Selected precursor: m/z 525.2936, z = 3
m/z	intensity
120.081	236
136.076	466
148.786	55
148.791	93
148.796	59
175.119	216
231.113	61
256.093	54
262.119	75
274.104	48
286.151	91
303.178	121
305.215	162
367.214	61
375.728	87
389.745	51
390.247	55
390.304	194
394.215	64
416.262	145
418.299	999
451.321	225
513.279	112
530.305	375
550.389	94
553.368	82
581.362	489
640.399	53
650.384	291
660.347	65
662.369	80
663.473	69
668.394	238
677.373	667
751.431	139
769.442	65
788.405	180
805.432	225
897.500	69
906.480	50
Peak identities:
  120.081 imm. F
  136.076 imm. Y
  175.119 y1
  262.119 int FN
  286.151 y2-NH3
  303.178 y2
  305.215 whole tag
  390.304 a1
  416.262 y3
  418.299 b1
  513.279 y4-NH3
  530.305 y4
  553.368 a2
  581.362 b2
  640.399 a3
  650.384 b3-H2O
  660.347 y5-NH3
  668.394 b3
  677.373 y5
  751.431 b4-H2O
  769.442 b4
  788.405 y6-NH3
  805.432 y6
  897.500 b5
  906.480 y7
Best match: [+304.2071]-LYSTQFNLQR (prob. 0.99)
Mods: a TMTpro tag on the N-terminus; Molecular formula: C65[13C]7H113N17[15N]2O20; Explained intensity: 83%; Protein match: Flavin-containing monooxygenase 1 (Fmo1, P50285); Organism: Mus musculus; Measured neutral mass: 1572.859 Da; Order taken from the database: none

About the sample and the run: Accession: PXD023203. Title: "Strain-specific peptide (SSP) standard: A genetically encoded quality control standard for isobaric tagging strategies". The sample derives from Mus musculus. A TMTpro 16-plex reference sample built from liver proteomes of eight genetically divergent mouse strains serves as a standard to measure reporter-ion interference, using peptides carrying strain-specific missense variants. The same mixed standard was injected in triplicate with three acquisition methods (high-resolution MS2, SPS-MS3, real-time-search MS3), each with and without FAIMS ion mobility. Sample details: material: liver; mixed channels: liver from 8 mouse strains (129S1/SvImJ, A/J, C57BL/6J, CAST/EiJ, NOD/ShiLtJ, NZO/HlLtJ, PWK/PhJ, WSB/EiJ). Digestion: trypsin. Measured on Orbitrap Eclipse (HCD).